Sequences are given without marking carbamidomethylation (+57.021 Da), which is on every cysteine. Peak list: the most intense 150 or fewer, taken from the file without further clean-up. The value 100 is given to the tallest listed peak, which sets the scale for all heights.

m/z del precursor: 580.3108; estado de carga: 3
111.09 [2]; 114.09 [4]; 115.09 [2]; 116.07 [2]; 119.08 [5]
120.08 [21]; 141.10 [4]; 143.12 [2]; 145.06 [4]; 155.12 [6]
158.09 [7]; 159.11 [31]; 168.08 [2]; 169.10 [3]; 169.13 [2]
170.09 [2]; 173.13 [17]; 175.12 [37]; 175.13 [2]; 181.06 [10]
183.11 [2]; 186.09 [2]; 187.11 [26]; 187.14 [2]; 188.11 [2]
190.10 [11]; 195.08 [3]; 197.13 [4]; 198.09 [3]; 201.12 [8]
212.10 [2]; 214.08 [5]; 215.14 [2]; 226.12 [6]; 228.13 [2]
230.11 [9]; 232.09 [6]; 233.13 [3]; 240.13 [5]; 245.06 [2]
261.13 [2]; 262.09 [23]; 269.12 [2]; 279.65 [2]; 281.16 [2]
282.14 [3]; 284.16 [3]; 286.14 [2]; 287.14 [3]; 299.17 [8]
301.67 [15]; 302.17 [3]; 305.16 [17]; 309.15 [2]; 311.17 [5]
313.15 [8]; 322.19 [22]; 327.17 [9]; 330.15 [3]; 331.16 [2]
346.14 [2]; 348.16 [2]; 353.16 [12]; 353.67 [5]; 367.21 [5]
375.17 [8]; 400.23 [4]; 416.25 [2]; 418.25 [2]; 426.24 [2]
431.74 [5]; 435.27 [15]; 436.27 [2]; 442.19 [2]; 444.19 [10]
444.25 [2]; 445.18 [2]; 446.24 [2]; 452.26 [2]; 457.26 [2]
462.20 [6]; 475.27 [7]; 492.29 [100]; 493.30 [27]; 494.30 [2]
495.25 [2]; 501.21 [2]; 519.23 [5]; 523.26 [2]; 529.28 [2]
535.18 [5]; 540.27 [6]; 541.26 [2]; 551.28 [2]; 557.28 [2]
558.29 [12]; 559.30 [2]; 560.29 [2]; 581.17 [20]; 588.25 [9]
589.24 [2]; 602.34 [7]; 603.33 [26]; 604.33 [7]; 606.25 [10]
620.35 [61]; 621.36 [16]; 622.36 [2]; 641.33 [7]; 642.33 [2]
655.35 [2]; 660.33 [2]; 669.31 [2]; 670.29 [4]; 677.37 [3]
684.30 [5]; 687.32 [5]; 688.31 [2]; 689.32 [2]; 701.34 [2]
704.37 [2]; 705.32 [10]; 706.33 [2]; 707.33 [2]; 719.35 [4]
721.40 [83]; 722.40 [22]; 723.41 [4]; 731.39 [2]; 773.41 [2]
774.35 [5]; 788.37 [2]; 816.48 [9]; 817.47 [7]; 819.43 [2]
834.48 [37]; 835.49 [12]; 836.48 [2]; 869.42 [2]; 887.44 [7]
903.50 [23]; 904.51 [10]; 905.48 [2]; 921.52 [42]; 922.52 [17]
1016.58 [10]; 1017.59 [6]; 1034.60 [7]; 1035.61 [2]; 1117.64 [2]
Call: VSGSINM(ox)LSLTQGLFR
Est. probability: 0.99
Chemical formula: C75H127N21O24S
Mass error: +1.3 ppm
Share of listed intensity explained: 76%
Backbone bonds with an ion: 13 of 15
Source protein: Small ribosomal subunit protein uS5m (MRPS5, P82675)
Protein positions: 336-351
Precursor neutral mass: 1737.911 Da
Marked peaks: y1 175.12, y2 322.19, y3 435.27, y4 492.29, y5 620.35, y6 721.40, y7 834.48, y8 921.52, y9 1034.60, b2 187.11, b4 331.16, b5 444.25, b6 558.29, b7 705.32, y1-17 158.09, y2-17 305.16, y3-17 418.25, y4-17 475.27, y5-17 603.33, y6-17 704.37, y7-18 816.48, y8-18 903.50, y8-18^2 452.26, y9-18 1016.58, y10-64 1117.64, b2-18 169.10, b3-18 226.12, b4-18 313.15, b5-18 426.24, b6-18 540.27, b6-17 541.26, b7-64 641.33, b7-18 687.32, a2 159.11, a5 416.25, SG internal 145.06, SI-28 internal 173.13, SI-18 internal 183.11, QG internal 186.09, LT-28 internal 187.14, LT-18 internal 197.13, SI internal 201.12, TQ-18 internal 212.10, SGS-18 internal 214.08, LT internal 215.14, IN internal 228.13, TQ internal 230.11, SGS internal 232.09, M(ox)L-28 internal 233.13, M(ox)L internal 261.13, NM(ox) internal 262.09, TQG-18 internal 269.12, SLT-18 internal 284.16, TQG internal 287.14, QGL internal 299.17, SLT internal 302.17, M(ox)LS-18 internal 330.15, M(ox)LS internal 348.16, INM(ox) internal 375.17, QGLF internal 446.24, SINM(ox) internal 462.20, F immonium 120.08, b2 isotope 188.11, y3 isotope 436.27, y4 isotope 493.30, y4 2nd isotope 494.30, b6 isotope 559.30, y5-17 isotope 604.33, y5 isotope 621.36, y5 2nd isotope 622.36, b7-64 isotope 642.33, b7 isotope 706.33, y6 isotope 722.40, y6 2nd isotope 723.41, y7 isotope 835.49, y7 2nd isotope 836.48, y8-18 isotope 904.51, y8 isotope 922.52, y9-18 isotope 1017.59, y9 isotope 1035.61

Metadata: Organism of origin: Homo sapiens. The peptides result from digestion with trypsin. The fragmentation method was HCD.